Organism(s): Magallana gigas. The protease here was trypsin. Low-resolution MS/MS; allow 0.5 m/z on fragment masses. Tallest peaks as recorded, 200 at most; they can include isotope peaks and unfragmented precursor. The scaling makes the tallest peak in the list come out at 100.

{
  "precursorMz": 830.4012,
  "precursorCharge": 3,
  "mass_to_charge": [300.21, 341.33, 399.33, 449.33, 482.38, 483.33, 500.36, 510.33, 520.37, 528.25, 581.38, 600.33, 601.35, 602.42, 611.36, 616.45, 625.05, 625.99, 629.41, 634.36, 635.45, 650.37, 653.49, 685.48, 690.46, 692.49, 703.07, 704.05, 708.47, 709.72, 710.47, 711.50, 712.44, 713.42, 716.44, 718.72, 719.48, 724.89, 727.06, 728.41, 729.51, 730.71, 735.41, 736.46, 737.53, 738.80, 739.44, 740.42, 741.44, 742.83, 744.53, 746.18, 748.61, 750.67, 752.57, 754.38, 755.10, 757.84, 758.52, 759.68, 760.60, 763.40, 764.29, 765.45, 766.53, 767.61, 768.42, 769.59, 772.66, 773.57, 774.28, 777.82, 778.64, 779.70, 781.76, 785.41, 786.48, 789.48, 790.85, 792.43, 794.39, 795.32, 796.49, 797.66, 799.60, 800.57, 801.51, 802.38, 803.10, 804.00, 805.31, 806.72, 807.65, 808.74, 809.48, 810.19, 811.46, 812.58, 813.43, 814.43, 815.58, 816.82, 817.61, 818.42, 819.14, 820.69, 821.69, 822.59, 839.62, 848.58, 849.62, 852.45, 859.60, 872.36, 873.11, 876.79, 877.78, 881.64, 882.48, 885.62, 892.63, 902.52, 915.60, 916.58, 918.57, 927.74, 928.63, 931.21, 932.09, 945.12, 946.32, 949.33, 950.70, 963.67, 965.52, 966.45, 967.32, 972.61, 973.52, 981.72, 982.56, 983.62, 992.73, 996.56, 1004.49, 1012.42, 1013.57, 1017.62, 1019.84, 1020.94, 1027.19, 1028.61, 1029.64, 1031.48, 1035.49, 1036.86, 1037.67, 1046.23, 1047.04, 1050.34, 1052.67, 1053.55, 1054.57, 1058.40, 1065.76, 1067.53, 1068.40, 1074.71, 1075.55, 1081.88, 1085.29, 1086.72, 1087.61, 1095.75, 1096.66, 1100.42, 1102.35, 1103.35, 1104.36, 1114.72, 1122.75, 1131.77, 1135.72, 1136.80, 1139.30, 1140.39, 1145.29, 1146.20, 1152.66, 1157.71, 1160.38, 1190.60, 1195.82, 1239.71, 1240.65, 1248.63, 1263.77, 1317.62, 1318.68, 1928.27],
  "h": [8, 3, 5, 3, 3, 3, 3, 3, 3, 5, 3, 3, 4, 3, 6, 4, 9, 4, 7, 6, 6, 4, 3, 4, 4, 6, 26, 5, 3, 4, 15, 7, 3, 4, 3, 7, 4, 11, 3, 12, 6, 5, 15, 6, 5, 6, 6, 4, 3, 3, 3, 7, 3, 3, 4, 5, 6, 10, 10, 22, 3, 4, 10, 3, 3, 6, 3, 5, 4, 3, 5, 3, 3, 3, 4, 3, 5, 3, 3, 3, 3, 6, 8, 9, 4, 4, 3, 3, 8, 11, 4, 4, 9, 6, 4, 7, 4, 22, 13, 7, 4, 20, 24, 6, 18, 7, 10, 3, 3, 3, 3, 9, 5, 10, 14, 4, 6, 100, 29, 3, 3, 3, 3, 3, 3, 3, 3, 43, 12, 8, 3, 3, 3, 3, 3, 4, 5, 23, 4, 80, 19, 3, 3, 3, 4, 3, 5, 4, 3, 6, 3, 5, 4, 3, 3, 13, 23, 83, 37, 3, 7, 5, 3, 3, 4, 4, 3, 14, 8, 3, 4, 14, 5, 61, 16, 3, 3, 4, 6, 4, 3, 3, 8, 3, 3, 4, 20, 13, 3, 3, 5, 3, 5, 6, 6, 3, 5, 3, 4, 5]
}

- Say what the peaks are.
  692.49	y5
703.07	y11(2+)
759.68	y12(2+)
816.82	y13(2+)
881.64	y14(2+)
931.21	y15(2+)
981.72	y16(2+)
1046.23	y17(2+)
1095.75	y18(2+)
1145.29	y19(2+)
300.21	b3
399.33	b4
528.25	b5
629.41	b6
728.41	b7
872.36	y14-H2O(2+)
1086.72	y18-H2O(2+)
710.47	b7-H2O
972.61	b9 or y16-H2O(2+)
711.50	b7-H2O M+1
729.51	b7 M+1

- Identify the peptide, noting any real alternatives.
  AEVVETVEDLPEDEEIIEM(+15.99)KR
Certainty: firm, 99%

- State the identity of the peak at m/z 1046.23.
  The ion y17(2+) gives the peak at m/z 1046.23; it corresponds to the last 17 residues (ETVEDLPEDEEIIEMKR), charge 2+.

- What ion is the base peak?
  It is y14(2+) at m/z 881.64: the last 14 residues (EDLPEDEEIIEMKR), charge 2+.

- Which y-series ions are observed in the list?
  y5, y11, y12, y13, y14, y15, y16, y17, y18 and y19.